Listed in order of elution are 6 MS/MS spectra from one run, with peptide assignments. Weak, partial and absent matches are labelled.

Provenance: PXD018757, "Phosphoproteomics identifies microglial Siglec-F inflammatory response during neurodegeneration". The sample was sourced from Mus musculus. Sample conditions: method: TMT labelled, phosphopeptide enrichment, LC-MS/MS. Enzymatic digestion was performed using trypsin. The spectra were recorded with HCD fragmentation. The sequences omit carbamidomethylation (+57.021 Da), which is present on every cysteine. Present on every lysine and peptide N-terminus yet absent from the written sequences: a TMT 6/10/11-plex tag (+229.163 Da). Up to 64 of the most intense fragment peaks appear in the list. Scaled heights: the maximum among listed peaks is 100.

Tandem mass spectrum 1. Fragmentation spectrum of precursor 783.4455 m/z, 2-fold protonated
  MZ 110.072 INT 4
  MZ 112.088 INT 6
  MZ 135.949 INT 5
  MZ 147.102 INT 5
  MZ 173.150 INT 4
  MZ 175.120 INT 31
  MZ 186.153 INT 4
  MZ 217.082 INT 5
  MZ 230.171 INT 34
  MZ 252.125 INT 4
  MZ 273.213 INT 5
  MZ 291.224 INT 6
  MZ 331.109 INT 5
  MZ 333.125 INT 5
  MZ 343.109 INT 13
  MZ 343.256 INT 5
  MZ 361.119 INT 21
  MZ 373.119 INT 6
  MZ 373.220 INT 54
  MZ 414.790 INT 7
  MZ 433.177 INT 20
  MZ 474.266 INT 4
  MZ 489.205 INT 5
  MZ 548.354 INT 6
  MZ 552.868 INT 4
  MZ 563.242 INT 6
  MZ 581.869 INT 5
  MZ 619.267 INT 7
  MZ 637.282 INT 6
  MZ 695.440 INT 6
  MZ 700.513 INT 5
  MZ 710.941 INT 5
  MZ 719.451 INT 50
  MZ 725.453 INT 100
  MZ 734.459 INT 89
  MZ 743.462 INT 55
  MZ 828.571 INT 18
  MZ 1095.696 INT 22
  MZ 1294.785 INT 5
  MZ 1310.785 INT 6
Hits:
1) LKQPS[+79.9663]TPTR, probability 65%
2) LKQPST[+79.9663]PTR, probability 30%
The peaks do not settle the modification site.
From protein: Dual specificity mitogen-activated protein kinase kinase 2 (Map2k2, Q63932) | Organism: Mus musculus
Peak assignments under the best match:
112.088	Imm-R-NH3
175.120	y1
230.171	tag ion
343.256	b1
373.220	y3
474.266	y4
548.354	b6-H3PO4 2+
700.513	b2
734.459	precursor-H3PO4 2+
828.571	b3
1095.696	b6-H3PO4

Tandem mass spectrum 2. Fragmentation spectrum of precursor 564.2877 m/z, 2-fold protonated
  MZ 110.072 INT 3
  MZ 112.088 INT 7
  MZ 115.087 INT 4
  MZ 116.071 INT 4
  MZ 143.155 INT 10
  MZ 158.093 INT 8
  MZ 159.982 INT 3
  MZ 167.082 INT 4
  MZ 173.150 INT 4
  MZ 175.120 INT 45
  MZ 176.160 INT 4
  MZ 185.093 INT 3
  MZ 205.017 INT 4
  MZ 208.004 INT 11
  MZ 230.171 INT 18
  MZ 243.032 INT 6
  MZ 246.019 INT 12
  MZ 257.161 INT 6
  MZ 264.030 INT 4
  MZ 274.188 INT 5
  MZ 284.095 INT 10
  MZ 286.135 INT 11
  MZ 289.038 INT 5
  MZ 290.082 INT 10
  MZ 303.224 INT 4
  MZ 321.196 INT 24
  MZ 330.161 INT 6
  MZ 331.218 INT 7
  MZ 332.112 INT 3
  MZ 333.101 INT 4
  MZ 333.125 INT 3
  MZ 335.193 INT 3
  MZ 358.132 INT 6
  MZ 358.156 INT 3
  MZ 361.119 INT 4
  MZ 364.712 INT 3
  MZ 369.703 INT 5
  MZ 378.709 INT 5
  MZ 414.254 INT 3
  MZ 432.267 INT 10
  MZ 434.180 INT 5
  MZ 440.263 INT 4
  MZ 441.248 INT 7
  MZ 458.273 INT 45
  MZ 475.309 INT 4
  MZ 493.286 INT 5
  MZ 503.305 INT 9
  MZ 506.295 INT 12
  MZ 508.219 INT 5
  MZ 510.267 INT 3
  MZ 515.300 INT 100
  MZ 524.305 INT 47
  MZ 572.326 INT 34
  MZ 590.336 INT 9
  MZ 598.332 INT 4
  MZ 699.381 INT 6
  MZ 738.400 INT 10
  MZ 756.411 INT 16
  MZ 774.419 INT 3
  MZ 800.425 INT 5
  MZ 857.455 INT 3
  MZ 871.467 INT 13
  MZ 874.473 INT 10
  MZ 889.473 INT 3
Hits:
1) TTAS[+79.9663]PSVR, probability 99%
Modifications: phosphorylation on S4 | Mass error: +2.0 ppm | From protein: Rab GTPase-activating protein 1 (Rabgap1, A2AWA9) | Organism: Mus musculus
Peak assignments:
112.088	Imm-R-NH3
158.093	y1-NH3
167.082	internal PS-H2O
175.120	y1
185.093	internal PS
230.171	tag ion
257.161	y2-NH3
274.188	y2
303.224	a1
331.218	b1
414.254	b2-H2O
432.267	b2
440.263	y4-H2O
441.248	y4-NH3
458.273	y4
475.309	a3
503.305	b3
515.300	precursor-H3PO4 2+
572.326	b4-H3PO4
598.332	y6-H3PO4
699.381	y7-H3PO4
756.411	b6-H3PO4

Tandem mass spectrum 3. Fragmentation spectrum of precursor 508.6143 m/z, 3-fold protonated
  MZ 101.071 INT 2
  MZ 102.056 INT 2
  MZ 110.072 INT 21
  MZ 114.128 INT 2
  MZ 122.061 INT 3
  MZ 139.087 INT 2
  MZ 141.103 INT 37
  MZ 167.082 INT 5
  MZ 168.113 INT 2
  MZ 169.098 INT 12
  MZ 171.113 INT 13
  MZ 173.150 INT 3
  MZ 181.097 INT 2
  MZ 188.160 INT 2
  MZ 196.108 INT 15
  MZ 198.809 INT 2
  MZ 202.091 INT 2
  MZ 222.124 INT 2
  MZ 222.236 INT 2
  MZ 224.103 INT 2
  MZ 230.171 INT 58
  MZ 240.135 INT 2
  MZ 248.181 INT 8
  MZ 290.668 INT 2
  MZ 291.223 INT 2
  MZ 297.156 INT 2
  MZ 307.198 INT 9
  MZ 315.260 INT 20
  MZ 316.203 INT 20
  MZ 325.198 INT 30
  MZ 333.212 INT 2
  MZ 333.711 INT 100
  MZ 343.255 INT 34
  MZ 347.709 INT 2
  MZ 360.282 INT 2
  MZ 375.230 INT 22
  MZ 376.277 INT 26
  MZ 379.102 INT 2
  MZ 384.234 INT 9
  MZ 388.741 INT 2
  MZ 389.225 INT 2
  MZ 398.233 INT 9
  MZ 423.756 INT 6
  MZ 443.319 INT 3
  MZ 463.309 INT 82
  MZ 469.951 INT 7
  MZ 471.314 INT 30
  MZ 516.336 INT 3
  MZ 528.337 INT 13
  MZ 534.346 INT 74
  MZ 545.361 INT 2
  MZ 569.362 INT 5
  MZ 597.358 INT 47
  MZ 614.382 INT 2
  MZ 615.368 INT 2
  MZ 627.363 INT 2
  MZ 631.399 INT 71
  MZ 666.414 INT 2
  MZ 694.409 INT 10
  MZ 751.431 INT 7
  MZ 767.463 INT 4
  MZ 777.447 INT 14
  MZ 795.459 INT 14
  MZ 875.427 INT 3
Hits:
1) IQGS[+79.9663]PTPASK, probability 95%
Modifications: phosphorylation on S4 | Mass error: +3.2 ppm | From protein: Caskin-1 (Caskin1, Q6P9K8) | Organism: Mus musculus
Peak assignments:
101.071	Imm-Q
141.103	internal PA-CO
169.098	internal PA
230.171	tag ion
307.198	y4-H2O 2+
315.260	a1
316.203	y4 2+
343.255	b1
376.277	y1
443.319	a2
463.309	y2
471.314	b2
516.336	y3-H2O
528.337	b3
534.346	y3
597.358	b4-H3PO4
631.399	y4
694.409	b5-H3PO4
795.459	b6-H3PO4
875.427	b6-H2O

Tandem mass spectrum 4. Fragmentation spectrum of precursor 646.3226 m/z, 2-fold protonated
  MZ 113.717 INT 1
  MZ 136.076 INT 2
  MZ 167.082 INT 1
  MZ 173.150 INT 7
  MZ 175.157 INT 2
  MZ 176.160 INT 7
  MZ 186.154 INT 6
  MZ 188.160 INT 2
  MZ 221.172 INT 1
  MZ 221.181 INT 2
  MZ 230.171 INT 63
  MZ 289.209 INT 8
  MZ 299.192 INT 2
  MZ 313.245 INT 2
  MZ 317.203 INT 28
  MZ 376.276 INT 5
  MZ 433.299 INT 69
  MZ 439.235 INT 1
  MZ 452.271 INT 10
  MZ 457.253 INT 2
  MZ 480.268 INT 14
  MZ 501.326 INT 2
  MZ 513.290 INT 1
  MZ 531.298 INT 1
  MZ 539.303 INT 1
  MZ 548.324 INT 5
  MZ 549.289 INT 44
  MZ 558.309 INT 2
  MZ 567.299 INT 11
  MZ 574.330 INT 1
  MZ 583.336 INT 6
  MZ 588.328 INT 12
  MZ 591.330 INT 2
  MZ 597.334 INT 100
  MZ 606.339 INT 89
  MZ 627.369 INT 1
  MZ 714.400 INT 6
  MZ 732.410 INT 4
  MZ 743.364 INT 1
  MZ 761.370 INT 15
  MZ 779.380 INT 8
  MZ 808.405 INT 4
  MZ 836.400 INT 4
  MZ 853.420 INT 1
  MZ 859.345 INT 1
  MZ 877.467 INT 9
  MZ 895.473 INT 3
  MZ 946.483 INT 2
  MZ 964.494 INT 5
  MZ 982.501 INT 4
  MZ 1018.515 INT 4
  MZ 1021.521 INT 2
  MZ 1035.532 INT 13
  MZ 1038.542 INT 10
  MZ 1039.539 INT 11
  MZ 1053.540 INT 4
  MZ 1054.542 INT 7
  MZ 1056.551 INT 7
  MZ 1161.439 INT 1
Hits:
1) SYS[+79.9663]PDGK, probability 99%
Modifications: phosphorylation on S3 | Mass error: +3.4 ppm
Peak assignments:
136.076	Imm-Y
230.171	tag ion
289.209	a1
317.203	b1
376.276	y1
433.299	y2
439.235	y6-H3PO4 2+
452.271	a2
480.268	b2
531.298	y3-NH3
548.324	y3
549.289	b3-H3PO4
597.334	precursor-H3PO4 2+
627.369	y4-H2O
714.400	y5-H3PO4
761.370	b5-H3PO4
859.345	b5
877.467	y6-H3PO4

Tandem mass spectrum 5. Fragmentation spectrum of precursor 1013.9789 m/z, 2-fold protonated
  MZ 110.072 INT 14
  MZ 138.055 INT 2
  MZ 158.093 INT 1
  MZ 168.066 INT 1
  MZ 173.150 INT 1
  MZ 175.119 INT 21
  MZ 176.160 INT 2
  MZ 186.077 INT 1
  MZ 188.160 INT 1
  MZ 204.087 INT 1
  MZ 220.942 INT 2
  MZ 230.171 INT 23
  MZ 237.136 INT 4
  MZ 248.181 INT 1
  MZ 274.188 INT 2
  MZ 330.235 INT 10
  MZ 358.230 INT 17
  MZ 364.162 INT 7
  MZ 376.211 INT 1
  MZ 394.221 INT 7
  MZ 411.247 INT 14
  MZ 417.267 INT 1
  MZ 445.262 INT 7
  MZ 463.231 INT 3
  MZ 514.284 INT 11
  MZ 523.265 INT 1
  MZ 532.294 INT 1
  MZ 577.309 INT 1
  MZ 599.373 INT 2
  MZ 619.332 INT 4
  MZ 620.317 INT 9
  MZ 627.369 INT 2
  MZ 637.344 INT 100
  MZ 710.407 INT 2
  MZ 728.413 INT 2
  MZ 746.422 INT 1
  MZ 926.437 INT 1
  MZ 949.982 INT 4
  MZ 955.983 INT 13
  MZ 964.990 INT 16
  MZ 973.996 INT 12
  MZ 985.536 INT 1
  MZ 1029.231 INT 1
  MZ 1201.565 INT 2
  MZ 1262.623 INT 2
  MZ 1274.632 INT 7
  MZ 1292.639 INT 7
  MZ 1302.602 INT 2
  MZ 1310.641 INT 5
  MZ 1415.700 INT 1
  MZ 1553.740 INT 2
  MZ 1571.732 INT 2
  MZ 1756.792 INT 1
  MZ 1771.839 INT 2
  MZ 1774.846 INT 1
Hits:
1) QSS[+79.9663]LTFQSSDPEHVR, probability 90%
2) QSSLT[+79.9663]FQSSDPEHVR, probability 5%
The peaks do not settle the modification site.
Modifications: phosphorylation on S3 | Mass error: +3.6 ppm | From protein: Cordon-bleu protein-like 1 (Cobll1, Q3UMF0) | Organism: Mus musculus
Peak assignments under the best match:
110.072	Imm-H
158.093	y1-NH3
175.119	y1
230.171	tag ion
237.136	internal HV
274.188	y2
330.235	a1
358.230	b1
364.162	internal PEH
394.221	y3-NH3
411.247	y3
417.267	a2
445.262	b2
463.231	internal PEHV
514.284	b3-H3PO4
523.265	y4-NH3
619.332	y5-H2O
620.317	y5-NH3
627.369	b4-H3PO4
637.344	y5
728.413	b5-H3PO4
926.437	y8
964.990	precursor-H3PO4 2+
1201.565	y10
1292.639	b10-H3PO4
1302.602	y11
1415.700	y12

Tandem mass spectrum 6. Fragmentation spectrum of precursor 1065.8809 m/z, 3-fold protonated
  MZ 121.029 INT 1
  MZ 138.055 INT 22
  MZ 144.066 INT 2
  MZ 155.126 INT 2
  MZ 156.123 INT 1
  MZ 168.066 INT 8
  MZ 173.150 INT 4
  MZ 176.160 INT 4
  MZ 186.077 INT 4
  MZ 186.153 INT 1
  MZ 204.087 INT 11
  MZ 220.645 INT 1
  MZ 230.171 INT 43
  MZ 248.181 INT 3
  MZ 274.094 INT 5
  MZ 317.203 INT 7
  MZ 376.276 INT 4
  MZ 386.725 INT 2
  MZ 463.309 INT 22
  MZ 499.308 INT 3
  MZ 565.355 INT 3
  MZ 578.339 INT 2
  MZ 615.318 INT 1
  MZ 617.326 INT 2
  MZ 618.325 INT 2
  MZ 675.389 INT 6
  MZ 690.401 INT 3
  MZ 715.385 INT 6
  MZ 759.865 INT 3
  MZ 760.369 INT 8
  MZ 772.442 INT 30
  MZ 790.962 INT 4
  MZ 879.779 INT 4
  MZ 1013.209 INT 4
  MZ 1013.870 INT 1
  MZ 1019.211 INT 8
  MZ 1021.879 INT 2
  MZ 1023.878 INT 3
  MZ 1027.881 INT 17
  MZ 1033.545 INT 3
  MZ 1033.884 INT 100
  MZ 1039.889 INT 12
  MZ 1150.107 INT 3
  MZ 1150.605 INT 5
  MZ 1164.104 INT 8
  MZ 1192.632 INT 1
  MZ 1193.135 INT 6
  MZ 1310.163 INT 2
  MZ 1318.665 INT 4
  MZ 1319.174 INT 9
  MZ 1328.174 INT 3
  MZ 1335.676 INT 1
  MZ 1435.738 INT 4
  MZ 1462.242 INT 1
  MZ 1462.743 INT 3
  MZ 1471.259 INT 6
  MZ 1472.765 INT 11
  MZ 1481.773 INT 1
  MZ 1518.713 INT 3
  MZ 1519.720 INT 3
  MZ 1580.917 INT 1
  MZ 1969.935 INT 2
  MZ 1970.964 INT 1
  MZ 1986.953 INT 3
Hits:
1) SLS[+79.9663]TDTSRQESDTVSYKPPDSK, probability 55%
2) SLST[+79.9663]DTSRQESDTVSYKPPDSK, probability 20%
3) SLSTDT[+79.9663]SRQESDTVSYKPPDSK, probability 5%
4) SLSTDTSRQES[+79.9663]DTVSYKPPDSK, probability 5%
The peaks do not settle the modification site.
From protein: Testis-expressed protein 2 (Tex2, Q6ZPJ0) | Organism: Mus musculus
Peak assignments under the best match:
230.171	tag ion
317.203	b1
376.276	y1
386.725	y5 2+
463.309	y2
499.308	b3-H3PO4
565.355	y6 2+
578.339	y3
675.389	y4
690.401	y8 2+
715.385	b5-H3PO4
759.865	b12-H3PO4 2+
772.442	y5